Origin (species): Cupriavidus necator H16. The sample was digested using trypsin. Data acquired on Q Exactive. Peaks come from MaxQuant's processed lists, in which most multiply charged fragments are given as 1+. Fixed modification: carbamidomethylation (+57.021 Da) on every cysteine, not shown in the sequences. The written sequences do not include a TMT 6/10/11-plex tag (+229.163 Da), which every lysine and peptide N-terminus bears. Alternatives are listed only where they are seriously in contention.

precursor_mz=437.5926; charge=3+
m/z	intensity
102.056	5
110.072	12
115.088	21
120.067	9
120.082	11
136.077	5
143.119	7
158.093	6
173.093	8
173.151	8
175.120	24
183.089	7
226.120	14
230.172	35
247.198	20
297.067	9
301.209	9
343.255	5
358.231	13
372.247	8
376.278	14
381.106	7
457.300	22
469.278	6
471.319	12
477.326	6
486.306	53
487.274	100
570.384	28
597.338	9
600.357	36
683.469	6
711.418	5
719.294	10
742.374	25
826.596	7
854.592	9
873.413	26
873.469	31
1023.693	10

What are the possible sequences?
- AADLPQPTLR: very high, 99%

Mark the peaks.
y1 175.12 | y4 486.31 | y6 711.42 | b1 301.21 | b2 372.25 | b3 487.27 | b4 600.36 | y1-NH3 158.09 | y4-NH3 469.28 | y5-NH3 597.34 | whole tag 230.17

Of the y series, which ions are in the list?
y1, y4 and y6.

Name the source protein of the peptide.
Ribosomal RNA small subunit methyltransferase H (rsmH, Q0K6L6), residues 282 to 291.